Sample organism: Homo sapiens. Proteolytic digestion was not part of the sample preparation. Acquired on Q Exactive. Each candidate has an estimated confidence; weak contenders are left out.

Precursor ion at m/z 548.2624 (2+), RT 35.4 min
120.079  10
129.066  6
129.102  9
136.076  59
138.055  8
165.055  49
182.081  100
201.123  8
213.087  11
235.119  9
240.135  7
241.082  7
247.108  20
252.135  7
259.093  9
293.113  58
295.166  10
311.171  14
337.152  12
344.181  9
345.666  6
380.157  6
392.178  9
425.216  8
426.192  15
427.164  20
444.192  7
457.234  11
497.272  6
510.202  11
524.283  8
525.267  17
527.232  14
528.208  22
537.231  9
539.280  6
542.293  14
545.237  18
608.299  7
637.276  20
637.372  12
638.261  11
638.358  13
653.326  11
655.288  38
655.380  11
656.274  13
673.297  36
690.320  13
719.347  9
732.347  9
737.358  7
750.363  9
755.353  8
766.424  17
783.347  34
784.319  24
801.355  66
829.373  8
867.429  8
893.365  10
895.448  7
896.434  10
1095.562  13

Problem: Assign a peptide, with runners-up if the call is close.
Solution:
1. QPAM(ox)TQQIY, probability 99%

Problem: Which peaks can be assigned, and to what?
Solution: 136.076 (imm Y), 182.081 (y1), 295.166 (y2), 427.164 (b4-NH3), 444.192 (b4), 527.232 (b5-H2O), 528.208 (b5-NH3), 545.237 (b5), 655.288 (b6-H2O), 656.274 (b6-NH3), 673.297 (b6), 737.358 (b7-CH4SO), 783.347 (b7-H2O), 801.355 (b7), 896.434 (b8-H2O)

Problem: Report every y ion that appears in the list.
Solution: y1 and y2.